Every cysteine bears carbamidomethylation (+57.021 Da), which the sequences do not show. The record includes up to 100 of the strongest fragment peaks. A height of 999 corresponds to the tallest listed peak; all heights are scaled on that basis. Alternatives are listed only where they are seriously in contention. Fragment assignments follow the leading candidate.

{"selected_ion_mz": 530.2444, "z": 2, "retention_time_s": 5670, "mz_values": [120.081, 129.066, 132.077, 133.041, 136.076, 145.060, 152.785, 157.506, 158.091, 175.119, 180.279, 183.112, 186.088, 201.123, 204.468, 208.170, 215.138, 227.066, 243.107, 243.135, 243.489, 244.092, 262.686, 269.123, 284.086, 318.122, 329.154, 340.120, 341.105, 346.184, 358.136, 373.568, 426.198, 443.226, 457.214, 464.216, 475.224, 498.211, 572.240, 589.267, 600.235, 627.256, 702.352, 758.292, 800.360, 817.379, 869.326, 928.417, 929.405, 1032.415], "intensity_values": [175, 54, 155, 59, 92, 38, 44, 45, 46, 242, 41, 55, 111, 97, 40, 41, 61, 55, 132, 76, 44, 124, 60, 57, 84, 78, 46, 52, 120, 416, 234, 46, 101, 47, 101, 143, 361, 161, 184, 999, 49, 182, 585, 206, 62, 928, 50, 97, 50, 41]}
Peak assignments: {"y1 +R": 175.119, "y3 +GN": 346.184, "y4 +E": 475.224, "y5 +N": 589.267, "y6 +L": 702.352, "y7 +D": 817.379, "b3 +GGQ": 243.107, "b4 +D": 358.136, "y1-NH3": 158.091, "y3-NH3": 329.154, "y4-H2O": 457.214, "y5-NH3": 572.240, "y7-NH3": 800.360, "y8-NH3": 928.417, "y8-H2O^2+": 464.216, "b4-NH3": 341.105, "int GQ": 186.088, "int QD": 244.092}
Sequence: GGQDLNEGNR
Estimated probability: 0.99
Share of listed intensity explained: 67%; Bonds covered: 6 of 9; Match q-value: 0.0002; Protein match: Plastin-2 (LCP1, P13796); Taxon: Homo sapiens; Neutral mass: 1058.474 Da; Peptide ends: one end was not made by the enzyme; Residues whose order the peaks leave open: G1-Q3, G8-N9

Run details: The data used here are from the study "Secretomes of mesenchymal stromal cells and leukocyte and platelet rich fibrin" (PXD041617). The sample analysed here came from Homo sapiens. enzyme=trypsin. Tandem mass spectra were obtained on LTQ Orbitrap Elite by means of HCD fragmentation.